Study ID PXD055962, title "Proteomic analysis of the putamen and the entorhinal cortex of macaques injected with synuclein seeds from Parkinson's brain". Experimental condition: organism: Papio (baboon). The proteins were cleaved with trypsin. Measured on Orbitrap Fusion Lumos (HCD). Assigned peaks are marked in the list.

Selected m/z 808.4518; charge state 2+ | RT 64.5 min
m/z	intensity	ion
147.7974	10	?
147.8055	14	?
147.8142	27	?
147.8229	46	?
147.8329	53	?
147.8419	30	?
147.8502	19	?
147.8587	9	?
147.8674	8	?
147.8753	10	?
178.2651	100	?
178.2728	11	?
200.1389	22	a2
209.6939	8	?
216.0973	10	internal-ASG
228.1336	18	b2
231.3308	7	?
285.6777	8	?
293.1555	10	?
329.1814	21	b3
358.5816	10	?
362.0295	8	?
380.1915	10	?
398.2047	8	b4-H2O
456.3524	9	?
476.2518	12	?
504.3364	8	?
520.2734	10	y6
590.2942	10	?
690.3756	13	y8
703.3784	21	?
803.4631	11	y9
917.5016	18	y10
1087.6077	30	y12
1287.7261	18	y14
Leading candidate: NLTSLGLNLVASGGTAK (90%)
PTMs: none; Calculated mass: 1614.8941 Da; Mass error: -3.1 ppm; Matched intensity: 28%; Protein match: Bifunctional purine biosynthesis protein ATIC (ATIC, A0A096NWB8); Position in protein: 23-39; Order not fixed by the main ion series: N1-L2, S4-L5, G6-L7, V10-A11, S12-K17